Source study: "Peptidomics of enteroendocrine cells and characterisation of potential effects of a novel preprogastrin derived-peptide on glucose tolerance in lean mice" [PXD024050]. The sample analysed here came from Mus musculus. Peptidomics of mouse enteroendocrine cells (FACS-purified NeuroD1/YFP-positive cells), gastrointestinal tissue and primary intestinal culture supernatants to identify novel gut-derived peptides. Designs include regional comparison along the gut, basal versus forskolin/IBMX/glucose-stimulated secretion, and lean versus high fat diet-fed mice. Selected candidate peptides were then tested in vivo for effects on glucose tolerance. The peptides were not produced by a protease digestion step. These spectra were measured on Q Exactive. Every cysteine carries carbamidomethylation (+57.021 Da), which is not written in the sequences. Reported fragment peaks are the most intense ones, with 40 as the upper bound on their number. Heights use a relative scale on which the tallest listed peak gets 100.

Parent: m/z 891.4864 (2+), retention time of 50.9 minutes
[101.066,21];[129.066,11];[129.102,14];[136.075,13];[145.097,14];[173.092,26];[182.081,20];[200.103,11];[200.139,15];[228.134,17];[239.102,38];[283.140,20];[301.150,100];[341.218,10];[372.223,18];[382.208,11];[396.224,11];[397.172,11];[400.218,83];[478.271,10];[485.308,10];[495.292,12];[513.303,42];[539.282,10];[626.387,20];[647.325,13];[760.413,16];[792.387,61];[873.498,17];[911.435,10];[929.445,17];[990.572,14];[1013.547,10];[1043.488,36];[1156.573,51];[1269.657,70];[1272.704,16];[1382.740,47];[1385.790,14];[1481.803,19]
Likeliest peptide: TAQVIILNHPGQISAGY
Probability: 99%
Error: +6.2 ppm | Matched intensity: 89% | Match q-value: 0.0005 | Taxon: Mus musculus | Residues whose order the peaks leave open: T1-A2, P10-Q12, S14-A15
Fragment matches: y1 (182.08) | y2 (239.10) | y4 (397.17) | y8 (792.39) | y9 (929.45) | y10 (1043.49) | y11 (1156.57) | y12 (1269.66) | y13 (1382.74) | y14 (1481.80) | b2 (173.09) | b3 (301.15) | b4 (400.22) | b5 (513.30) | b6 (626.39) | b9 (990.57) | b12 (1272.70) | b13 (1385.79) | y9-H2O (911.44) | b3-H2O (283.14) | b4-H2O (382.21) | b5-H2O (495.29) | a2 (145.10) | a4 (372.22) | a5 (485.31) | internal-AG (129.07) | internal-AQ (200.10) | internal-QV-CO (200.14) | internal-QV (228.13) | internal-QVI (341.22) | internal-PGQI (396.22) | imm(Y) (136.08)